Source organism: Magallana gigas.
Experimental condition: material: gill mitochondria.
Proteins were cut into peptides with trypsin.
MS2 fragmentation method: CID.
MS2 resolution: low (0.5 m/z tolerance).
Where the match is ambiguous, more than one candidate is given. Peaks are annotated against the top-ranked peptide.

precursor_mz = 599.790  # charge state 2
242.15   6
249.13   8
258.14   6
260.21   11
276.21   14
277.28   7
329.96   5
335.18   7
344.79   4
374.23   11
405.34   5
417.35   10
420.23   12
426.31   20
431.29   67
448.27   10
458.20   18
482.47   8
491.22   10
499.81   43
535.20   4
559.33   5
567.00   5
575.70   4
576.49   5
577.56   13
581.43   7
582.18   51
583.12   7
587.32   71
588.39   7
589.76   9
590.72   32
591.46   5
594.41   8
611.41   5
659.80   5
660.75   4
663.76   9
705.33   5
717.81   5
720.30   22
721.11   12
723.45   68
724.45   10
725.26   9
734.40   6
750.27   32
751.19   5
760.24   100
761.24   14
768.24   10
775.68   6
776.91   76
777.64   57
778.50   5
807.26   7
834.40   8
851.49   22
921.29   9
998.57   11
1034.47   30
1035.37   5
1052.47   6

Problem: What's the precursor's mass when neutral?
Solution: 1197.565 Da, i.e. (m/z − 1.00728) × 2.

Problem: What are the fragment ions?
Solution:
ion	m/z
y2	260.21
y3	374.23
y4	431.29
y5	594.41
y6	723.45
y7	851.49
y7²⁺	426.31
y8	998.57
y8²⁺	499.81
b6	768.24
b9	1052.47
y2-H2O	242.15
y6-H2O	705.33
y7-NH3	834.40
y7-H2O²⁺	417.35
b4-H2O	458.20
b5-H2O	587.32
b6-H2O	750.27
b7-H2O	807.26
b9-H2O	1034.47
a4	448.27
precursor-H2O²⁺	590.72
y6 13C	724.45
b6-H2O 13C	751.19

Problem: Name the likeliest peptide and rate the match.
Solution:
* EAFQEYGNIK, 0.99

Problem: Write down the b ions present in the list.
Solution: b6 and b9.

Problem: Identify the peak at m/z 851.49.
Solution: m/z 851.49 is assigned as y7, that is, the last 7 residues (QEYGNIK), charge 1+.

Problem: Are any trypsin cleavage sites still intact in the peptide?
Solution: Count: 0.

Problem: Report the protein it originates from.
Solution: Heterogeneous nuclear ribonucleoprotein A2-like protein 1 (CGI_10028469, K1QXS6), residues 151 to 160; it is shared, with other genes numbering 7.